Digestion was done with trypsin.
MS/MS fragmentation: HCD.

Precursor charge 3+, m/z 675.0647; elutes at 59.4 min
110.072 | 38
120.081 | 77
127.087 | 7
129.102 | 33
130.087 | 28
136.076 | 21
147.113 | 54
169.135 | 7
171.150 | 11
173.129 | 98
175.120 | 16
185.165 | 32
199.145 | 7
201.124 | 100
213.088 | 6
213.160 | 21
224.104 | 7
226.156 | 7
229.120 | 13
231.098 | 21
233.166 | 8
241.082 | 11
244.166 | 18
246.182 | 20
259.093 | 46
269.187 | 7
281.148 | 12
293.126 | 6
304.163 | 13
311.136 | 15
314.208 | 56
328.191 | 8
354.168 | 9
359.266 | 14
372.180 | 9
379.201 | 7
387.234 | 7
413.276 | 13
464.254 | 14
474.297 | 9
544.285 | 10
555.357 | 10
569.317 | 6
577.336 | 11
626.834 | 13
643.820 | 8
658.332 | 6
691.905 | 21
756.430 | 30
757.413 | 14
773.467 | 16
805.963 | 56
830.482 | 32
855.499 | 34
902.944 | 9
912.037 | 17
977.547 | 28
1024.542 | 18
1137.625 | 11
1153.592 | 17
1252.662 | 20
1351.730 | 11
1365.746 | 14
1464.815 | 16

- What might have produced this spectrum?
  1. SLLVVESADRPGLLVDLVK, 0.99

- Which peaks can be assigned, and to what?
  [(129.10, "y1-H2O"), (130.09, "y1-NH3"), (147.11, "y1"), (171.15, "internal VV-CO"), (173.13, "a2"), (185.17, "internal LV-CO"), (199.15, "internal VV"), (201.12, "b2"), (213.16, "internal LV"), (229.12, "internal VE"), (246.18, "y2"), (314.21, "b3"), (359.27, "y3"), (413.28, "b4"), (474.30, "y4"), (555.36, "y10++"), (691.91, "y13++"), (756.43, "y14++"), (805.96, "y15++"), (855.50, "y16++"), (912.04, "y17++")]

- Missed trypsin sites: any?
  No site was missed.

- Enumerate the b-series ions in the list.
  b2, b3 and b4.

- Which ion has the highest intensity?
  The signal at m/z 201.124 is annotated b2: the first 2 residues (SL), charge 1+.